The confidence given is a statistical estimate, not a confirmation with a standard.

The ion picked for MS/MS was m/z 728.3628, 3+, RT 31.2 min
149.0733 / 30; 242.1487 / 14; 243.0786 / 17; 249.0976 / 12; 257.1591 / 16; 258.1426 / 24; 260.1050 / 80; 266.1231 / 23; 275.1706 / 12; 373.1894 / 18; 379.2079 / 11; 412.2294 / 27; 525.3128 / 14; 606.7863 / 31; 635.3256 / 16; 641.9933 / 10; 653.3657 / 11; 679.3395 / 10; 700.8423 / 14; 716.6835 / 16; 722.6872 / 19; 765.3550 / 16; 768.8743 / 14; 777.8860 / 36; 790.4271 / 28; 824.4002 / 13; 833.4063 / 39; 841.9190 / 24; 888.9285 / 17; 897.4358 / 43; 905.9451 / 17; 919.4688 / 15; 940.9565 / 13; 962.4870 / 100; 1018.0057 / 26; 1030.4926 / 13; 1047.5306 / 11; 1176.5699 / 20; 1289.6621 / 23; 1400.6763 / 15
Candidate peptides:
  MQLQQHQLEQEHQLHQK	0.99
Modified residues: none | Calculated mass: 2182.0702 Da | Precursor mass error: -1.6 ppm | Matched intensity: 81% | Precursor neutral mass: 2182.067 Da
Marked peaks:
  242.1487 int. QL
  243.0786 b2-NH3
  257.1591 y2-H2O
  258.1426 y2-NH3
  260.1050 b2
  266.1231 int. QH
  275.1706 y2
  373.1894 b3
  379.2079 int. HQL
  412.2294 y3
  525.3128 y4
  641.9933 y15³⁺
  653.3657 y5
  700.8423 y11-NH3²⁺
  722.6872 precursor-NH3³⁺
  768.8743 y12-H2O²⁺
  777.8860 y12²⁺
  790.4271 y6
  833.4063 y13-NH3²⁺
  841.9190 y13²⁺
  897.4358 y14-NH3²⁺
  905.9451 y14²⁺
  919.4688 y7
  962.4870 y15²⁺
  1018.0057 y16-NH3²⁺
  1030.4926 y8-NH3
  1047.5306 y8
  1176.5699 y9
  1289.6621 y10
  1400.6763 y11-NH3

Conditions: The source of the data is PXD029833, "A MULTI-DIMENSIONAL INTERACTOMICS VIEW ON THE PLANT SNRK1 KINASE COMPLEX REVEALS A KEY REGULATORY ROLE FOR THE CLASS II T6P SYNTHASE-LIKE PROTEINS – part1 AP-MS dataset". Derived from Arabidopsis thaliana. Digest: trypsin.